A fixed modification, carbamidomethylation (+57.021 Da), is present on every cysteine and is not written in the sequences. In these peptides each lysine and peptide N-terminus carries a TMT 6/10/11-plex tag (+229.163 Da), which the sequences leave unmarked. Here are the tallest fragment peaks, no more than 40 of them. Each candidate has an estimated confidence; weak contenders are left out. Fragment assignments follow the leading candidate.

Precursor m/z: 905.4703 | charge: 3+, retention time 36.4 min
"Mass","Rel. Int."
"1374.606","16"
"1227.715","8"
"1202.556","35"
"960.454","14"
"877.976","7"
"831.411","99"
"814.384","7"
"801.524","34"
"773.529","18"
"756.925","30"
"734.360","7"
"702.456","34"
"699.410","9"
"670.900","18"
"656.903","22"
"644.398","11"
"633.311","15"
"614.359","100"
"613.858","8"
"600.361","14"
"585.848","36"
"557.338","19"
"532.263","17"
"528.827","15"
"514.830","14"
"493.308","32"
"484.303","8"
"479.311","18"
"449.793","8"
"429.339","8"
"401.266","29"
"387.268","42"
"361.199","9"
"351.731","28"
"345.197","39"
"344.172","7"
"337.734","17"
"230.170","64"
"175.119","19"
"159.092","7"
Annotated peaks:
y1+: 175.119
y2+: 361.199
y4+: 532.263
y5+: 633.311
y6+: 734.360
y7+: 831.411
y8+: 960.454
y11+: 1202.556
y13+: 1374.606
b1+: 345.197
b2+: 702.456
b2++: 351.731
b3+: 801.524
b3++: 401.266
b4++: 449.793
b5++: 493.308
b6++: 528.827
b7++: 557.338
b8++: 585.848
b9+: 1227.715
b9++: 614.359
b10++: 670.900
b11++: 699.410
b12++: 756.925
b15++: 877.976
y2-NH3+: 344.172
y7-NH3+: 814.384
b5-H2O++: 484.303
a3+: 773.529
imm W: 159.092
tag ion: 230.170
Candidates:
#1 DKVPSAGGGIGDGGQEPTTGNWR	99%
Modifications: only the fixed ones
Precursor mass error: +2.4 ppm
Matched intensity: 84%
Precursor neutral mass: 2713.389 Da
Residues whose order the peaks leave open: G13-Q15, G20-N21

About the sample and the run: Sample: Mus musculus. Recorded for this sample: strain: C57BL/6 background; material: tibialis anterior muscle; health: mixed: healthy and Duchenne muscular dystrophy models; time: 16 weeks of age; multiplexed genotypes: wild type, mdx, mdx52 (3 mice each); fraction: IEF fraction 47. Proteins were proteolysed with trypsin. Fragment spectra were generated by HCD and measured on Q Exactive.